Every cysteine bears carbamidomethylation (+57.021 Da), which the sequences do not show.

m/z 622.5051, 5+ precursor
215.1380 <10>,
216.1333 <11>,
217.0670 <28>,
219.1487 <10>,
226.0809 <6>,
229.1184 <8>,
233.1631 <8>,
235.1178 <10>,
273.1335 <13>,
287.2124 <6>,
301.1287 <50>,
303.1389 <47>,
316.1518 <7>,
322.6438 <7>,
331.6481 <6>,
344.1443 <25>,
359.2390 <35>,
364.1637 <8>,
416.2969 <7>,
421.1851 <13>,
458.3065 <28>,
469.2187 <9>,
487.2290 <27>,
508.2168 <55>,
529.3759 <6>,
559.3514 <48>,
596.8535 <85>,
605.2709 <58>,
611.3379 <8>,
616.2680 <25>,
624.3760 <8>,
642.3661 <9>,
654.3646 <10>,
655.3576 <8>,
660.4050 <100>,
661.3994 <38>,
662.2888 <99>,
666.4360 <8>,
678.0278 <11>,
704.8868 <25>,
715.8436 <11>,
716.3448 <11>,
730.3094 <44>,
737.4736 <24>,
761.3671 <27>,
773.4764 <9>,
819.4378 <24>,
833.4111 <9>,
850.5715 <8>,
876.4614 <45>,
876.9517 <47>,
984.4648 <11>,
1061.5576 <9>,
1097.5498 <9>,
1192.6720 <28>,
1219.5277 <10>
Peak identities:
ion	m/z
y3	364.1637
y4	421.1851
y5	508.2168
y6	605.2709
y6^2	303.1389
y7	662.2888
y7^2	331.6481
y8	761.3671
b2	301.1287
b4	487.2290
b5	616.2680
b6	730.3094
b10	1219.5277
y7-18^2	322.6438
b4-18	469.2187
a2	273.1335
internal-SVE	316.1518
Proposed sequence: HYSVENFNLDIHDKEFIVFVGPSGCGK
Confidence: 0.90
Mods: only the fixed ones
Precursor error: +2.6 ppm
Explained intensity: 38%
Cleavages seen: 11 of 26
Taxon: Streptococcus mutans
Precursor neutral mass: 3107.489 Da
Order taken from the database: H1-Y2, S3-V4, F7-D10, I11-F19, C25-K27
Likely co-fragmented peptide: SKPHVNIGTIGHVDHGKTTLTAAITTVLAR [z=5] - b2 216.1333, y3 359.2390, y4 458.3065, y5 559.3514, y6 660.4050

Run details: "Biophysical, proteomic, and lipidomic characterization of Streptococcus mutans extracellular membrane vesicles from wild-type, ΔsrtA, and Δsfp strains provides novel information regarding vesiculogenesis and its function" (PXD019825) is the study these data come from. Organism(s): Streptococcus mutans serotype C. Sample conditions: material: cytoplasmic membrane; medium: Terleckyj defined medium; genotype: srtA deletion. Protein digestion was performed with trypsin. These spectra were measured on Q Exactive HF.